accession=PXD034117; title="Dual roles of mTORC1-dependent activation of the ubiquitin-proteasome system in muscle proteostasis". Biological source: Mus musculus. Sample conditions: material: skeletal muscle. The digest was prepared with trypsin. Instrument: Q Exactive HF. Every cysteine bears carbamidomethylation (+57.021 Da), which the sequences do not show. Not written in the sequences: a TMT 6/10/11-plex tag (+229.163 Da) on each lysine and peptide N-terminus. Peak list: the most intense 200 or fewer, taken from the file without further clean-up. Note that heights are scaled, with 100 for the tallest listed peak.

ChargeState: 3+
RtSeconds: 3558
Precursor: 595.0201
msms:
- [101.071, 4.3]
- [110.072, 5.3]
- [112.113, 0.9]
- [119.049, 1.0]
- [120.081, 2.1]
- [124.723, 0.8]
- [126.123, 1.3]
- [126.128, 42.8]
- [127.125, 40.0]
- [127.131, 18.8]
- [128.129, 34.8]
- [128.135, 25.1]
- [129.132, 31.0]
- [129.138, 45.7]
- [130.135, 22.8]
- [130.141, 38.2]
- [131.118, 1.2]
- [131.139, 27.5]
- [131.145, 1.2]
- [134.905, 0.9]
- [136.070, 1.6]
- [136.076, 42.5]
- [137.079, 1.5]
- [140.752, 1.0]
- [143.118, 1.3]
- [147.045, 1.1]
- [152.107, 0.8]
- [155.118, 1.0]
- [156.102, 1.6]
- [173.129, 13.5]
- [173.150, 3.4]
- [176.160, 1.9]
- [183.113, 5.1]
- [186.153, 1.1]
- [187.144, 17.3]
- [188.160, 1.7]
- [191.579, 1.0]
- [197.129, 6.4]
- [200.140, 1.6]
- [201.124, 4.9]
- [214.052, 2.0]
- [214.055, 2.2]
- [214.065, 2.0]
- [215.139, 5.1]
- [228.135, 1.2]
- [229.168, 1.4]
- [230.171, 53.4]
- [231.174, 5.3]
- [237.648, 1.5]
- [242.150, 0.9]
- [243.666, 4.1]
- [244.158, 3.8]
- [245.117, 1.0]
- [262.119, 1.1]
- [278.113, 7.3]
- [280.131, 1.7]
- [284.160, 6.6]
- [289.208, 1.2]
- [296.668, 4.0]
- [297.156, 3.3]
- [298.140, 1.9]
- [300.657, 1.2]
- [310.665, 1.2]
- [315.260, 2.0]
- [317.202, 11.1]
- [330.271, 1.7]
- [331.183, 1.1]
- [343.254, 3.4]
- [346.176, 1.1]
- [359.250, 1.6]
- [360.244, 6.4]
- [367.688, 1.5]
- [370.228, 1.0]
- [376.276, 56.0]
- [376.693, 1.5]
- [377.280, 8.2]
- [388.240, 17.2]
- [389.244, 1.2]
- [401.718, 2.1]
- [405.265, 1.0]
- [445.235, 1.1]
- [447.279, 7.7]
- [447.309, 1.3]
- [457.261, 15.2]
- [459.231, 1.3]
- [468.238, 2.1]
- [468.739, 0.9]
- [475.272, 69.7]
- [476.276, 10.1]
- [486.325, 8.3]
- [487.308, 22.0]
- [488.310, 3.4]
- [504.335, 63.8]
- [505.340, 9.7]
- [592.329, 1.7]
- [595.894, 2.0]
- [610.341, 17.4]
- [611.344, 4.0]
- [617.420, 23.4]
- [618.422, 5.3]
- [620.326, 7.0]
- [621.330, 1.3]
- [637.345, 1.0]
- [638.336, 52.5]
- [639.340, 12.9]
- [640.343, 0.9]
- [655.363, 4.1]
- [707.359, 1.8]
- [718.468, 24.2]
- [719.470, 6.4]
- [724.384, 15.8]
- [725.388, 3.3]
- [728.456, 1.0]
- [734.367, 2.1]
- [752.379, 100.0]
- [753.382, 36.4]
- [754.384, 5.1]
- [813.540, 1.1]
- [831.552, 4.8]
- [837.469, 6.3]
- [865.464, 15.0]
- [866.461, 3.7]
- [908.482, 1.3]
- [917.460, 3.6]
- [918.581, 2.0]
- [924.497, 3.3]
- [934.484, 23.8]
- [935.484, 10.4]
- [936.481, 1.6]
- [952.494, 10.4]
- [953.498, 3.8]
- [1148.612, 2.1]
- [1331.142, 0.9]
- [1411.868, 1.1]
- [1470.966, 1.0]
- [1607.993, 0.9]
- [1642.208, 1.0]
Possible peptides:
1) SASYNLSLTLQK | 99%
Modifications: only the fixed ones | Elemental formula: C74[13C]8H137N17[15N]2O24 | Calculated mass: 1782.0293 Da | Error: +5.1 ppm | Matched intensity: 92% | Backbone bonds with an ion: 11 of 11 | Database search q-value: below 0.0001 | Source protein: LIM domain-binding protein 3 (Ldb3, Q9JKS4) | Protein's organism: Mus musculus | Order not shown by the fragments: none
Annotated peaks:
  752.38 b5+
  475.27 b3+
  504.34 y2+
  376.28 y1+
  230.17 whole tag
  638.34 b4+
  129.14 tag reporter
  126.13 tag reporter
  136.08 imm Y
  127.13 tag reporter
  130.14 tag reporter
  753.38 b5+ 13C
  128.13 tag reporter
  129.13 tag reporter
  131.14 tag reporter
  128.14 tag reporter
  718.47 y4+
  934.48 b7-H2O+
  617.42 y3+
  130.14 tag reporter
  487.31 y2-NH3+
  127.13 tag reporter
  610.34 a4+
  187.14 internal-LT-CO
  388.24 b2+
  724.38 a5+
  457.26 b3-H2O+
  865.46 b6+
  173.13 internal-LS-CO
  639.34 b4+ 13C
  317.20 b1+
  952.49 b7+
  935.48 b7-H2O+ 13C
  476.28 b3+ 13C
  505.34 y2+ 13C
  486.33 y2-H2O+
  377.28 y1+ 13C
  447.28 a3+
  278.11 internal-YN
  620.33 b4-H2O+
  719.47 y4+ 13C
  360.24 a2+
  197.13 internal-LT-H2O
  837.47 a6+
  231.17 whole tag 13C
  618.42 y3+ 13C
  183.11 internal-LS-H2O
  215.14 internal-LT
  754.38 b5+ 13C2
  201.12 internal-LS
  831.55 y5+
  101.07 imm Q
  611.34 a4+ 13C
  244.16 y2-NH3++
  953.50 b7+ 13C
  866.46 b6+ 13C
  488.31 y2-NH3+ 13C
  924.50 a7+
  725.39 a5+ 13C
  734.37 b5-H2O+
  1148.61 b9-H2O+
  918.58 y6+
  200.14 internal-NL-CO
  359.25 y1-NH3+
  936.48 b7-H2O+ 13C2
  137.08 imm Y 13C
  126.12 tag reporter
  621.33 b4-H2O+ 13C
  289.21 a1+
  228.14 internal-NL
  389.24 b2+ 13C
  131.15 tag reporter
  813.54 y5-H2O+
  370.23 b2-H2O+
  640.34 b4+ 13C2
  242.15 internal-LQ